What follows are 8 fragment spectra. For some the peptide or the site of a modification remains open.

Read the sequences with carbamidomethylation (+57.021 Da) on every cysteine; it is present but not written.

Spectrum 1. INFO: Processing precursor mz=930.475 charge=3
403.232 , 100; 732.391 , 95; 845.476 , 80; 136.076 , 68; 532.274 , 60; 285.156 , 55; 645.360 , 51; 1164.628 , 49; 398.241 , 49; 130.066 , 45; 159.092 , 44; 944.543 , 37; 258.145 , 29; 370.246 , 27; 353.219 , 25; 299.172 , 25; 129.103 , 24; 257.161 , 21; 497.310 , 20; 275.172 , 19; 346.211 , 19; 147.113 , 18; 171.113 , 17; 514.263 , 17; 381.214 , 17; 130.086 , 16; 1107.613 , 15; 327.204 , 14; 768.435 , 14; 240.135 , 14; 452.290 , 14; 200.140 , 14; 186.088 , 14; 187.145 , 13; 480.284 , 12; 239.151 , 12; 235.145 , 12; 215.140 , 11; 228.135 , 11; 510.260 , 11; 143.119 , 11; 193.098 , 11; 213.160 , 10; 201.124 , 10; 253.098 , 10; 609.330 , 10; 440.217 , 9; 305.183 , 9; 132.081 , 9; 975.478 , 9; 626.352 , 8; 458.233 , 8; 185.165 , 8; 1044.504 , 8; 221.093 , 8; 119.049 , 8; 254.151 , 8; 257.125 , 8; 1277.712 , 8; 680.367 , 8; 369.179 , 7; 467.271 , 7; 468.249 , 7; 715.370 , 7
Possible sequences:
1) VANLVEADYSYWTLGYVISLEGAQK, 99%
Matched intensity: 84%
Protein's organism: Homo sapiens
Stretches of unproven order: V1-A2, A7-Y9, S10-T13
Marked peaks:
403.232 , 100 <y4>; 732.391 , 95 <y7>; 845.476 , 80 <y8>; 136.076 , 68 <immonium Y>; 532.274 , 60 <y5>; 285.156 , 55 <b3>; 645.360 , 51 <y6>; 1164.628 , 49 <y11>; 398.241 , 49 <b4>; 130.066 , 45 <?>; 159.092 , 44 <immonium W>; 944.543 , 37 <y9>; 258.145 , 29 <y2-NH3>; 370.246 , 27 <a4>; 353.219 , 25 <?>; 299.172 , 25 <internal ANL>; 129.103 , 24 <y1-H2O>; 257.161 , 21 <a3>; 497.310 , 20 <b5>; 275.172 , 19 <y2>; 346.211 , 19 <y3>; 147.113 , 18 <y1>; 171.113 , 17 <b2>; 514.263 , 17 <y5-H2O>; 381.214 , 17 <b4-NH3>; 130.086 , 16 <y1-NH3>; 1107.613 , 15 <y10>; 327.204 , 14 <internal NLV>; 768.435 , 14 <?>; 240.135 , 14 <?>; 452.290 , 14 <?>; 200.140 , 14 <internal NL-CO>; 186.088 , 14 <internal AN>; 187.145 , 13 <internal TL-CO>; 480.284 , 12 <b5-NH3>; 239.151 , 12 <?>; 235.145 , 12 <?>; 215.140 , 11 <internal TL>; 228.135 , 11 <internal NL>; 510.260 , 11 <?>; 143.119 , 11 <a2>; 193.098 , 11 <internal GY-CO>; 213.160 , 10 <internal LV>; 201.124 , 10 <internal IS>; 253.098 , 10 <?>; 609.330 , 10 <b6-NH3>; 440.217 , 9 <?>; 305.183 , 9 <?>; 132.081 , 9 <?>; 975.478 , 9 <b9>; 626.352 , 8 <b6>; 458.233 , 8 <?>; 185.165 , 8 <internal LV-CO>; 1044.504 , 8 <b10-H2O>; 221.093 , 8 <internal GY>; 119.049 , 8 <?>; 254.151 , 8 <?>; 257.125 , 8 <internal GAQ>; 1277.712 , 8 <y12>; 680.367 , 8 <b7-NH3>; 369.179 , 7 <?>; 467.271 , 7 <?>; 468.249 , 7 <?>; 715.370 , 7 <y7-NH3>

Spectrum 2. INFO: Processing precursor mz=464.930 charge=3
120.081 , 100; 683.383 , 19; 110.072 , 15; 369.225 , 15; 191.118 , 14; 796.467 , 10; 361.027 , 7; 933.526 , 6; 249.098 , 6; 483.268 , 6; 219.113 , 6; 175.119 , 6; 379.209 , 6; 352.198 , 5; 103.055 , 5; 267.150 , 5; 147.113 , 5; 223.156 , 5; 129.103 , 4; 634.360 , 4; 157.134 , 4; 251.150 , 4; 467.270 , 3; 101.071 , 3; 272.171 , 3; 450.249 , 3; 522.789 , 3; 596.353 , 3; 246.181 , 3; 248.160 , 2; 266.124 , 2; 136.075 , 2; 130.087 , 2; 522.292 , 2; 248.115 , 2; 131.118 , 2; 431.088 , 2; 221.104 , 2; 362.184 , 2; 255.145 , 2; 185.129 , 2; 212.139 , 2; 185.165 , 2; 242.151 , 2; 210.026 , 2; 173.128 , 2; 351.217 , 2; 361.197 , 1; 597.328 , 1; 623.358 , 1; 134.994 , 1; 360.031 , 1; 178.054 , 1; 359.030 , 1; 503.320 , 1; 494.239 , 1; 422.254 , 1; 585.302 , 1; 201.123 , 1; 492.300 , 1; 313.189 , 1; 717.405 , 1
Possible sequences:
1) FAIQHISLNPPR, 99%
Matched intensity: 77%
Protein's organism: Homo sapiens
Stretches of unproven order: I3-Q4
Marked peaks:
120.081 , 100 <immonium F>; 683.383 , 19 <y6>; 110.072 , 15 <immonium H>; 369.225 , 15 <y3>; 191.118 , 14 <a2>; 796.467 , 10 <y7>; 361.027 , 7 <?>; 933.526 , 6 <y8>; 249.098 , 6 <?>; 483.268 , 6 <y4>; 219.113 , 6 <b2>; 175.119 , 6 <y1>; 379.209 , 6 <internal IQH>; 352.198 , 5 <y3-NH3>; 103.055 , 5 <?>; 267.150 , 5 <?>; 147.113 , 5 <?>; 223.156 , 5 <internal HI-CO>; 129.103 , 4 <?>; 634.360 , 4 <?>; 157.134 , 4 <internal AI-CO>; 251.150 , 4 <internal HI>; 467.270 , 3 <y8++>; 101.071 , 3 <immonium Q>; 272.171 , 3 <y2>; 450.249 , 3 <internal AIQH>; 522.789 , 3 <y9-NH3++>; 596.353 , 3 <y5>; 246.181 , 3 <?>; 248.160 , 2 <?>; 266.124 , 2 <internal QH>; 136.075 , 2 <?>; 130.087 , 2 <?>; 522.292 , 2 <y9-H2O++>; 248.115 , 2 <?>; 131.118 , 2 <?>; 431.088 , 2 <?>; 221.104 , 2 <?>; 362.184 , 2 <?>; 255.145 , 2 <y2-NH3>; 185.129 , 2 <internal AI>; 212.139 , 2 <?>; 185.165 , 2 <?>; 242.151 , 2 <internal IQ>; 210.026 , 2 <?>; 173.128 , 2 <internal IS-CO>; 351.217 , 2 <y3-H2O>; 361.197 , 1 <?>; 597.328 , 1 <?>; 623.358 , 1 <y11++>; 134.994 , 1 <?>; 360.031 , 1 <?>; 178.054 , 1 <?>; 359.030 , 1 <?>; 503.320 , 1 <?>; 494.239 , 1 <?>; 422.254 , 1 <?>; 585.302 , 1 <?>; 201.123 , 1 <internal IS>; 492.300 , 1 <?>; 313.189 , 1 <internal AIQ>; 717.405 , 1 <?>

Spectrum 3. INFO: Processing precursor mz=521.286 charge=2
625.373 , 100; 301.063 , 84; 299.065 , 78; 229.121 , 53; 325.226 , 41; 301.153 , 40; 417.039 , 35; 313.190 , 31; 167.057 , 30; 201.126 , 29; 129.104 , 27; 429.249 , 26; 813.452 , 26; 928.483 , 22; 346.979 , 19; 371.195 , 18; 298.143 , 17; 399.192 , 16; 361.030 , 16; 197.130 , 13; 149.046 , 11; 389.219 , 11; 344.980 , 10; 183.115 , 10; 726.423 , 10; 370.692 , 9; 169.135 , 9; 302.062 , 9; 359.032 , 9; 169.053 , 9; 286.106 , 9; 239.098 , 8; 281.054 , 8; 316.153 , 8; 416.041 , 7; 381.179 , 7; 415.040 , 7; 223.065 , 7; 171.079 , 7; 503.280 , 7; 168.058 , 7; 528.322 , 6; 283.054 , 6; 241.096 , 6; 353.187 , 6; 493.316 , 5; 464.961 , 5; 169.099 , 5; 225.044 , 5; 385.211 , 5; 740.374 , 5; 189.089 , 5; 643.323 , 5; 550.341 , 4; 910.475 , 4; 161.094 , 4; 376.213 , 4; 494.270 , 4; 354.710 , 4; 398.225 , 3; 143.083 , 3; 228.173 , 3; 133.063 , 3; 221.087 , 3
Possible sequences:
1) IDSTPVKPAGG, 99%
Matched intensity: 45%
Stretches of unproven order: P8-A9
Marked peaks:
625.373 , 100 <y7>; 301.063 , 84 <?>; 299.065 , 78 <?>; 229.121 , 53 <b2>; 325.226 , 41 <internal PVK>; 301.153 , 40 <y4>; 417.039 , 35 <?>; 313.190 , 31 <y7++>; 167.057 , 30 <?>; 201.126 , 29 <a2>; 129.104 , 27 <?>; 429.249 , 26 <y5>; 813.452 , 26 <y9>; 928.483 , 22 <y10>; 346.979 , 19 <?>; 371.195 , 18 <?>; 298.143 , 17 <b3-H2O>; 399.192 , 16 <b4-H2O>; 361.030 , 16 <?>; 197.130 , 13 <?>; 149.046 , 11 <?>; 389.219 , 11 <?>; 344.980 , 10 <?>; 183.115 , 10 <?>; 726.423 , 10 <y8>; 370.692 , 9 <?>; 169.135 , 9 <?>; 302.062 , 9 <?>; 359.032 , 9 <?>; 169.053 , 9 <?>; 286.106 , 9 <?>; 239.098 , 8 <?>; 281.054 , 8 <?>; 316.153 , 8 <b3>; 416.041 , 7 <?>; 381.179 , 7 <?>; 415.040 , 7 <?>; 223.065 , 7 <?>; 171.079 , 7 <?>; 503.280 , 7 <?>; 168.058 , 7 <?>; 528.322 , 6 <y6>; 283.054 , 6 <?>; 241.096 , 6 <?>; 353.187 , 6 <?>; 493.316 , 5 <internal PVKPA>; 464.961 , 5 <?>; 169.099 , 5 <?>; 225.044 , 5 <?>; 385.211 , 5 <internal STPV>; 740.374 , 5 <?>; 189.089 , 5 <?>; 643.323 , 5 <?>; 550.341 , 4 <internal PVKPAG>; 910.475 , 4 <y10-H2O>; 161.094 , 4 <?>; 376.213 , 4 <?>; 494.270 , 4 <?>; 354.710 , 4 <y8-H2O++>; 398.225 , 3 <y9-H2O++>; 143.083 , 3 <?>; 228.173 , 3 <?>; 133.063 , 3 <y2>; 221.087 , 3 <?>

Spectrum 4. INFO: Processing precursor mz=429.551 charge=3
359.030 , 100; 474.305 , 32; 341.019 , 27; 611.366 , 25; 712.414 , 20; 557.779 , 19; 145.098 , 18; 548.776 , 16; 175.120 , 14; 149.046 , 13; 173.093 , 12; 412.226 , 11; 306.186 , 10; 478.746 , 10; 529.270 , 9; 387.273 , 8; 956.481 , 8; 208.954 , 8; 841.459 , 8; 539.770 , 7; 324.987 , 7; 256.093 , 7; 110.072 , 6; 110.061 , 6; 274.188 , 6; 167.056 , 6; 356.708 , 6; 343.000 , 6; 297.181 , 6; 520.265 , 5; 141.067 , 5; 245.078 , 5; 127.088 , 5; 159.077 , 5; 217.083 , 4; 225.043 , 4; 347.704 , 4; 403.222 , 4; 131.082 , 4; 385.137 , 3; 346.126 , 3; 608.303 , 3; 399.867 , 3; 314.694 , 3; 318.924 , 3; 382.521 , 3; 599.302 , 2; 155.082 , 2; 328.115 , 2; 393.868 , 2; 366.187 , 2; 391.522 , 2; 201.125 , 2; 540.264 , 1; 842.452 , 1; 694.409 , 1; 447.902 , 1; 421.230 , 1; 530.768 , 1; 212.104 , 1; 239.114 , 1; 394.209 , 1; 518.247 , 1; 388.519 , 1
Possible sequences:
1) ATGTDETHSLVR, 99%
Matched intensity: 57%
Protein's organism: Homo sapiens
Stretches of unproven order: none
Marked peaks:
359.030 , 100 <?>; 474.305 , 32 <y4>; 341.019 , 27 <?>; 611.366 , 25 <y5>; 712.414 , 20 <y6>; 557.779 , 19 <y10++>; 145.098 , 18 <a2>; 548.776 , 16 <y10-H2O++>; 175.120 , 14 <y1>; 149.046 , 13 <?>; 173.093 , 12 <b2>; 412.226 , 11 <y7-H2O++>; 306.186 , 10 <y5++>; 478.746 , 10 <y8++>; 529.270 , 9 <y9++>; 387.273 , 8 <y3>; 956.481 , 8 <y8>; 208.954 , 8 <?>; 841.459 , 8 <y7>; 539.770 , 7 <?>; 324.987 , 7 <?>; 256.093 , 7 <?>; 110.072 , 6 <immonium H>; 110.061 , 6 <?>; 274.188 , 6 <y2>; 167.056 , 6 <?>; 356.708 , 6 <y6++>; 343.000 , 6 <?>; 297.181 , 6 <y5-H2O++>; 520.265 , 5 <y9-H2O++>; 141.067 , 5 <internal TG-H2O>; 245.078 , 5 <internal DE>; 127.088 , 5 <?>; 159.077 , 5 <internal TG>; 217.083 , 4 <internal TD>; 225.043 , 4 <?>; 347.704 , 4 <y6-H2O++>; 403.222 , 4 <?>; 131.082 , 4 <internal TG-CO>; 385.137 , 3 <?>; 346.126 , 3 <internal TDE>; 608.303 , 3 <y11++>; 399.867 , 3 <?>; 314.694 , 3 <?>; 318.924 , 3 <?>; 382.521 , 3 <?>; 599.302 , 2 <y11-H2O++>; 155.082 , 2 <b2-H2O>; 328.115 , 2 <internal TDE-H2O>; 393.868 , 2 <?>; 366.187 , 2 <?>; 391.522 , 2 <?>; 201.125 , 2 <internal SL>; 540.264 , 1 <?>; 842.452 , 1 <?>; 694.409 , 1 <y6-H2O>; 447.902 , 1 <?>; 421.230 , 1 <y7++>; 530.768 , 1 <?>; 212.104 , 1 <b3-H2O>; 239.114 , 1 <internal TH>; 394.209 , 1 <?>; 518.247 , 1 <?>; 388.519 , 1 <?>

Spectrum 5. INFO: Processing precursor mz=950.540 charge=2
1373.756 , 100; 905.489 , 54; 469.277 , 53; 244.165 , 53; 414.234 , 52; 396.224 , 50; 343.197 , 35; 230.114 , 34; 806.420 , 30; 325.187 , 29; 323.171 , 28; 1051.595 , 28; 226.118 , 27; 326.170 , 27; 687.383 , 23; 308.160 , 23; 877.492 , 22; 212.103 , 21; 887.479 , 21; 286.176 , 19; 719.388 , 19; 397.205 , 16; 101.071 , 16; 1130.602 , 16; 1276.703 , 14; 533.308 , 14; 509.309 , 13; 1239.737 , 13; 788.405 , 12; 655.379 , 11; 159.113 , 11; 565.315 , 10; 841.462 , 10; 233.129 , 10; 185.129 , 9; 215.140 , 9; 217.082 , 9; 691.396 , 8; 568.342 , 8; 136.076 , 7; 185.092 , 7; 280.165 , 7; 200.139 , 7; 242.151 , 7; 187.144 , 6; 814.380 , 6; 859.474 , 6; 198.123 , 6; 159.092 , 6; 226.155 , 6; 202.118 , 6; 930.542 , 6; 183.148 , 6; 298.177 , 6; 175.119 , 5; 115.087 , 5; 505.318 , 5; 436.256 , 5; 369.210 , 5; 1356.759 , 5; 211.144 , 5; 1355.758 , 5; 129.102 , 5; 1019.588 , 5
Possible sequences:
1) QTLALPPQPLWSVPQPK, 99%
Matched intensity: 71%
Protein's organism: Homo sapiens
Stretches of unproven order: Q1-T2, P7-Q8, P9-L10, P14-Q15, P16-K17
Marked peaks:
1373.756 , 100 <y12>; 905.489 , 54 <?>; 469.277 , 53 <y4>; 244.165 , 53 <y2>; 414.234 , 52 <b4>; 396.224 , 50 <b4-H2O>; 343.197 , 35 <b3>; 230.114 , 34 <b2>; 806.420 , 30 <?>; 325.187 , 29 <b3-H2O>; 323.171 , 28 <internal PPQ>; 1051.595 , 28 <y9>; 226.118 , 27 <internal PQ>; 326.170 , 27 <b3-NH3>; 687.383 , 23 <y12++>; 308.160 , 23 <?>; 877.492 , 22 <?>; 212.103 , 21 <b2-H2O>; 887.479 , 21 <?>; 286.176 , 19 <internal TLA>; 719.388 , 19 <internal PPQPLW>; 397.205 , 16 <b4-NH3>; 101.071 , 16 <a1>; 1130.602 , 16 <?>; 1276.703 , 14 <y11>; 533.308 , 14 <internal PPQPL>; 509.309 , 13 <b5-H2O>; 1239.737 , 13 <?>; 788.405 , 12 <?>; 655.379 , 11 <y6>; 159.113 , 11 <?>; 565.315 , 10 <?>; 841.462 , 10 <y7>; 233.129 , 10 <?>; 185.129 , 9 <internal LA>; 215.140 , 9 <internal TL>; 217.082 , 9 <?>; 691.396 , 8 <?>; 568.342 , 8 <y5>; 136.076 , 7 <?>; 185.092 , 7 <?>; 280.165 , 7 <?>; 200.139 , 7 <?>; 242.151 , 7 <?>; 187.144 , 6 <internal TL-CO>; 814.380 , 6 <?>; 859.474 , 6 <?>; 198.123 , 6 <internal PQ-CO>; 159.092 , 6 <immonium W>; 226.155 , 6 <y2-H2O>; 202.118 , 6 <a2>; 930.542 , 6 <?>; 183.148 , 6 <internal LP-CO>; 298.177 , 6 <?>; 175.119 , 5 <?>; 115.087 , 5 <?>; 505.318 , 5 <?>; 436.256 , 5 <internal LPPQ>; 369.210 , 5 <?>; 1356.759 , 5 <y12-H2O iso1>; 211.144 , 5 <internal LP>; 1355.758 , 5 <y12-H2O>; 129.102 , 5 <y1-H2O>; 1019.588 , 5 <?>

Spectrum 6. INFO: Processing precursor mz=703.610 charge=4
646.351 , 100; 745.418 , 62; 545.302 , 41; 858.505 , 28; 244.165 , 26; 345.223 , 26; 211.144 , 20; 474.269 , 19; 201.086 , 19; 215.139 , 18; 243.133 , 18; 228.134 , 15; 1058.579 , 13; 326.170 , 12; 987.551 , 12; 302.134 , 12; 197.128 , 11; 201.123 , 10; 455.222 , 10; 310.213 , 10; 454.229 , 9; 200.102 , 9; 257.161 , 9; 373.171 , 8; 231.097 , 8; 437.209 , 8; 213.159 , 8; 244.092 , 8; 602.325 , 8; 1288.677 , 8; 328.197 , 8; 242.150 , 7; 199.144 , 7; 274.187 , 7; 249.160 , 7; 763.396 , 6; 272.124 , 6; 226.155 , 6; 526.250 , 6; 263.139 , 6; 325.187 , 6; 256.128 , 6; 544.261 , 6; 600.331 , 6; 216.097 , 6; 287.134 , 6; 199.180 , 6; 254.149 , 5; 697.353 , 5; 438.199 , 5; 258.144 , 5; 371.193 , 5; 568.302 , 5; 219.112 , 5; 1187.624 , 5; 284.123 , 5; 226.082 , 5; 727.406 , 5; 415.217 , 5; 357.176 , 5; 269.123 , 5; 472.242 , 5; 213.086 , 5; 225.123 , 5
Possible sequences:
1) ASN(+0.98)FFKGAASSVLELTEAELVTAEAVR, 80%
2) ASNFFKGAASSVLELTEAELVTAEAVR selected as M+1, 10%
Protein's organism: Homo sapiens
Marked peaks, taking the likeliest candidate:
646.351 , 100 <y6>; 745.418 , 62 <y7>; 545.302 , 41 <y5>; 858.505 , 28 <y8>; 244.165 , 26 <?>; 345.223 , 26 <y3>; 211.144 , 20 <?>; 474.269 , 19 <y4>; 201.086 , 19 <internal EA>; 215.139 , 18 <internal LT>; 243.133 , 18 <internal LE>; 228.134 , 15 <?>; 1058.579 , 13 <y10>; 326.170 , 12 <?>; 987.551 , 12 <y9>; 302.134 , 12 <internal TEA>; 197.128 , 11 <internal LT-H2O>; 201.123 , 10 <internal VT>; 455.222 , 10 <?>; 310.213 , 10 <?>; 454.229 , 9 <?>; 200.102 , 9 <internal GAA>; 257.161 , 9 <y2-NH3>; 373.171 , 8 <internal TAEA>; 231.097 , 8 <internal TE>; 437.209 , 8 <?>; 213.159 , 8 <internal VL>; 244.092 , 8 <?>; 602.325 , 8 <?>; 1288.677 , 8 <y12>; 328.197 , 8 <y3-NH3>; 242.150 , 7 <?>; 199.144 , 7 <?>; 274.187 , 7 <y2>; 249.160 , 7 <?>; 763.396 , 6 <?>; 272.124 , 6 <internal AEA>; 226.155 , 6 <?>; 526.250 , 6 <b11-H2O++>; 263.139 , 6 <?>; 325.187 , 6 <?>; 256.128 , 6 <?>; 544.261 , 6 <?>; 600.331 , 6 <?>; 216.097 , 6 <?>; 287.134 , 6 <internal GAAS>; 199.180 , 6 <?>; 254.149 , 5 <?>; 697.353 , 5 <?>; 438.199 , 5 <?>; 258.144 , 5 <?>; 371.193 , 5 <internal AEAV>; 568.302 , 5 <?>; 219.112 , 5 <?>; 1187.624 , 5 <y11>; 284.123 , 5 <internal TEA-H2O>; 226.082 , 5 <?>; 727.406 , 5 <y7-H2O>; 415.217 , 5 <internal LTEA>; 357.176 , 5 <?>; 269.123 , 5 <?>; 472.242 , 5 <?>; 213.086 , 5 <internal TE-H2O>; 225.123 , 5 <internal LE-H2O>

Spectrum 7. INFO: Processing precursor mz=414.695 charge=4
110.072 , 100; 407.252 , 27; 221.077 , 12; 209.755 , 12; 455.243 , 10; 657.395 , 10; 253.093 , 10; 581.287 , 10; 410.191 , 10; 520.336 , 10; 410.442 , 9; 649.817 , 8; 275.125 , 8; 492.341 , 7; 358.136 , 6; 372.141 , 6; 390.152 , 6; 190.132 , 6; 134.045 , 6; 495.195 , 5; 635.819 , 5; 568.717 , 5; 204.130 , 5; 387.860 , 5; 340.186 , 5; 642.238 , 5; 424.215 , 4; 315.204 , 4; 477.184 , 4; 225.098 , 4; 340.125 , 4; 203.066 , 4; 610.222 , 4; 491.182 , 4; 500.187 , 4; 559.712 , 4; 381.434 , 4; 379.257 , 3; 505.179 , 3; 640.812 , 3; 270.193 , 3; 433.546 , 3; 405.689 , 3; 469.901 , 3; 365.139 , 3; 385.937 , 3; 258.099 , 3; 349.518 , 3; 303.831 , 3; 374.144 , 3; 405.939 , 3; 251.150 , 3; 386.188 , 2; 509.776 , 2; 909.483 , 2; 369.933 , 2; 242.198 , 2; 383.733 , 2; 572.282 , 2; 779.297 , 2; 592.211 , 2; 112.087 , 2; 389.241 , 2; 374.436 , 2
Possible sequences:
1) RIHIHHDHDHHSD, 99%
Matched intensity: 81%
Protein's organism: Homo sapiens
Stretches of unproven order: R1-I2, H6-D7
Marked peaks:
110.072 , 100 <immonium H>; 407.252 , 27 <b3>; 221.077 , 12 <y2>; 209.755 , 12 <?>; 455.243 , 10 <b7++>; 657.395 , 10 <b5>; 253.093 , 10 <internal HD>; 581.287 , 10 <b9++>; 410.191 , 10 <precursor-H2O++++>; 520.336 , 10 <b4>; 410.442 , 9 <precursor-NH3++++>; 649.817 , 8 <b10++>; 275.125 , 8 <internal HH>; 492.341 , 7 <a4>; 358.136 , 6 <y3>; 372.141 , 6 <?>; 390.152 , 6 <internal HHD>; 190.132 , 6 <?>; 134.045 , 6 <y1>; 495.195 , 5 <y4>; 635.819 , 5 <?>; 568.717 , 5 <y9++>; 204.130 , 5 <b3++>; 387.860 , 5 <b9+++>; 340.186 , 5 <?>; 642.238 , 5 <?>; 424.215 , 4 <?>; 315.204 , 4 <?>; 477.184 , 4 <y4-H2O>; 225.098 , 4 <internal HS>; 340.125 , 4 <y3-H2O>; 203.066 , 4 <y2-H2O>; 610.222 , 4 <y5>; 491.182 , 4 <y8-H2O++>; 500.187 , 4 <y8++>; 559.712 , 4 <y9-H2O++>; 381.434 , 4 <?>; 379.257 , 3 <a3>; 505.179 , 3 <internal HDHD>; 640.812 , 3 <b10-H2O++>; 270.193 , 3 <b2>; 433.546 , 3 <b10+++>; 405.689 , 3 <?>; 469.901 , 3 <?>; 365.139 , 3 <y6-H2O++>; 385.937 , 3 <?>; 258.099 , 3 <?>; 349.518 , 3 <b8+++>; 303.831 , 3 <b7+++>; 374.144 , 3 <y6++>; 405.939 , 3 <?>; 251.150 , 3 <internal IH>; 386.188 , 2 <?>; 509.776 , 2 <?>; 909.483 , 2 <b7>; 369.933 , 2 <?>; 242.198 , 2 <a2>; 383.733 , 2 <?>; 572.282 , 2 <b9-H2O++>; 779.297 , 2 <?>; 592.211 , 2 <y5-H2O>; 112.087 , 2 <immonium R-NH3>; 389.241 , 2 <b3-H2O>; 374.436 , 2 <?>

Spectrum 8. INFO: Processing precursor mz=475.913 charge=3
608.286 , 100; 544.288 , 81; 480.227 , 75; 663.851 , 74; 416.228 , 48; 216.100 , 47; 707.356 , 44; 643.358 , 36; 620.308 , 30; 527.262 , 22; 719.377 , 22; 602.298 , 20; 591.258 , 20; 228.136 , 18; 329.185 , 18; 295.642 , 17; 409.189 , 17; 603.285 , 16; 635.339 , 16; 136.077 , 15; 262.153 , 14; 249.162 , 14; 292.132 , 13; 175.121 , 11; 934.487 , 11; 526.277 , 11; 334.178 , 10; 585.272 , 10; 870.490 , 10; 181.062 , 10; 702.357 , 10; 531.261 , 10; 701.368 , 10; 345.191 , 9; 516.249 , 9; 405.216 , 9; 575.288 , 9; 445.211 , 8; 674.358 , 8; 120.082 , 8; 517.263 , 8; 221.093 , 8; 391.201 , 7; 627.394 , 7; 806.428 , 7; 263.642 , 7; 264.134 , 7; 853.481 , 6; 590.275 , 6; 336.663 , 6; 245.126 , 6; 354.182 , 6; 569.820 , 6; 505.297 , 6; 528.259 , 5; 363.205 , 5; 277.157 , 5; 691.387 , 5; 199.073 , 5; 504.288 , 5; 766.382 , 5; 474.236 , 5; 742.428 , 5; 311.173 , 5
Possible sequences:
1) SQLYGAVVQAM(+15.99)SR, 99%
Matched intensity: 76%
Protein's organism: Homo sapiens
Stretches of unproven order: S1-Q2, G5-A6
Marked peaks:
608.286 , 100 <y5>; 544.288 , 81 <y5-CH4SO>; 480.227 , 75 <y4>; 663.851 , 74 <?>; 416.228 , 48 <y4-CH4SO>; 216.100 , 47 <b2>; 707.356 , 44 <y6>; 643.358 , 36 <y6-CH4SO>; 620.308 , 30 <b6>; 527.262 , 22 <?>; 719.377 , 22 <b7>; 602.298 , 20 <b6-H2O>; 591.258 , 20 <y5-NH3>; 228.136 , 18 <internal VQ>; 329.185 , 18 <b3>; 295.642 , 17 <y5-H2O++>; 409.189 , 17 <y3>; 603.285 , 16 <b6-NH3>; 635.339 , 16 <?>; 136.077 , 15 <immonium Y>; 262.153 , 14 <y2>; 249.162 , 14 <internal LY-CO>; 292.132 , 13 <internal YGA>; 175.121 , 11 <y1>; 934.487 , 11 <y9>; 526.277 , 11 <?>; 334.178 , 10 <internal LYG>; 585.272 , 10 <?>; 870.490 , 10 <y9-CH4SO>; 181.062 , 10 <?>; 702.357 , 10 <b7-NH3>; 531.261 , 10 <b5-H2O>; 701.368 , 10 <b7-H2O>; 345.191 , 9 <y3-CH4SO>; 516.249 , 9 <?>; 405.216 , 9 <internal QLY>; 575.288 , 9 <?>; 445.211 , 8 <?>; 674.358 , 8 <?>; 120.082 , 8 <?>; 517.263 , 8 <?>; 221.093 , 8 <internal YG>; 391.201 , 7 <internal YGAV>; 627.394 , 7 <?>; 806.428 , 7 <y7>; 263.642 , 7 <?>; 264.134 , 7 <?>; 853.481 , 6 <?>; 590.275 , 6 <y5-H2O>; 336.663 , 6 <?>; 245.126 , 6 <y2-NH3>; 354.182 , 6 <y6++>; 569.820 , 6 <?>; 505.297 , 6 <?>; 528.259 , 5 <?>; 363.205 , 5 <?>; 277.157 , 5 <internal LY>; 691.387 , 5 <a7>; 199.073 , 5 <b2-NH3>; 504.288 , 5 <?>; 766.382 , 5 <?>; 474.236 , 5 <b4-H2O>; 742.428 , 5 <y7-CH4SO>; 311.173 , 5 <b3-H2O>

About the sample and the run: The specimen is from Homo sapiens. Which fragmentation method? HCD.